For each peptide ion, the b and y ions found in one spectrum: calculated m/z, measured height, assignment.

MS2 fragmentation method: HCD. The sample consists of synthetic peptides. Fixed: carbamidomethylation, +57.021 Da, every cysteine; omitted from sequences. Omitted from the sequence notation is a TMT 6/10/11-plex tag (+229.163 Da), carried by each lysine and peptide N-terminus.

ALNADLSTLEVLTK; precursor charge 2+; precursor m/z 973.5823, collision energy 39
301.207 88 b1
376.276 61 y1
414.291 46 b2
477.323 67 y2
528.334 47 b3
590.407 51 y3
599.371 20 b4
689.476 29 y4
714.398 100 b5
818.518 18 y5
827.482 26 b6
914.514 20 b7
931.603 10 y6
1015.562 14 b8
1032.650 10 y7
1119.682 12 y8
1128.646 11 b9
1232.766 14 y9
1257.689 29 b10
1347.793 7 y10
1356.757 13 b11
1418.830 5 y11
1469.841 5 b12
1532.873 5 y12
1570.889 1 b13
1645.957 3 y13

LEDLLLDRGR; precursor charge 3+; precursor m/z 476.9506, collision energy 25
175.119 2 y1
194.624 48 y3(2+)
232.140 2 y2
252.138 1 y4(2+)
308.680 2 y5(2+)
343.254 1 b1
365.222 2 y6(2+)
388.242 2 y3
421.764 100 y7(2+)
472.297 3 b2
479.277 3 y8(2+)
503.268 1 y4
543.799 1 y9(2+)
587.324 43 b3
616.353 2 y5
627.866 3 b9(2+)
700.408 11 b4
813.492 5 b5
1041.603 10 b7

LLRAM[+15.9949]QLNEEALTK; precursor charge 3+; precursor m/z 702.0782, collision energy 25
343.254 15 b1
376.276 46 y1
477.323 100 y2
479.789 10 b6(2+)
536.331 15 b7(2+)
590.407 50 y3
593.352 21 b8(2+)
657.874 65 b9(2+)
661.445 60 y4
722.395 90 b10(2+)
757.914 85 b11(2+)
790.487 38 y5
814.456 65 b12(2+)
864.979 37 b13(2+)
881.490 21 y13(2+)
919.530 15 y6
1033.573 21 y7

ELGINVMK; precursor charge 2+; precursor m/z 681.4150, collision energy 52
359.213 100 b1
376.276 20 y1
472.297 26 b2
507.316 10 y2
529.318 48 b3
606.385 2 y3
642.402 9 b4
720.428 1 y4
756.445 9 b5

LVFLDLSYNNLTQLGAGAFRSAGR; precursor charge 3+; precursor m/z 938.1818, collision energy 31
343.254 25 b1
817.502 50 b5
998.522 100 y19(2+)
1186.111 50 y22(2+)
1235.646 50 y23(2+)